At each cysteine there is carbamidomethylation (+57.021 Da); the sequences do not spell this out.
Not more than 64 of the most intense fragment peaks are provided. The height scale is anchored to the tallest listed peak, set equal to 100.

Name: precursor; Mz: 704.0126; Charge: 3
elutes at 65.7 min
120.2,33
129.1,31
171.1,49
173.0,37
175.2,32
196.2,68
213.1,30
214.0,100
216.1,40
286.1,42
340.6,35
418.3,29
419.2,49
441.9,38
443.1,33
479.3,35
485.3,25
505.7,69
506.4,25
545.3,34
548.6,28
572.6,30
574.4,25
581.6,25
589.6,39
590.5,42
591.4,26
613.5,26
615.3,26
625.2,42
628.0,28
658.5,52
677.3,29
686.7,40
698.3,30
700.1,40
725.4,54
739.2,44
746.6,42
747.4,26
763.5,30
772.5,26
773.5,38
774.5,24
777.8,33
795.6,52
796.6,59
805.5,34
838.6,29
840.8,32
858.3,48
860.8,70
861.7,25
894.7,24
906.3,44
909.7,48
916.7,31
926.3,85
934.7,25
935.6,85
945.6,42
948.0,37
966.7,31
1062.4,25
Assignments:
214.0 a2
590.5 y5
746.6 y7
545.3 y10++
175.2 y1
698.3 precursor-H2O+++
418.3 y3
548.6 y15+++
934.7 y17++
Proposed peptides:
#1 QIPEDHLSTDDLGVTAGWR - 90%
Chemical formula: C91H140N26O32
Precursor mass error: +1.6 ppm
Explained intensity: 14%
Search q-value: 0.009
Protein: Histidinol dehydrogenase (hisD, A0AAX3WNW1)
Location: 103-121
Neutral mass: 2109.016 Da

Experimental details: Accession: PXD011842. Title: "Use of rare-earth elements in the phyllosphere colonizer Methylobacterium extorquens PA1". The material is from Methylorubrum extorquens PA1. For digestion, trypsin was used. Mass spectrometer: Orbitrap Fusion. Fragmentation method: HCD. Low-resolution MS/MS; allow 0.5 m/z on fragment masses.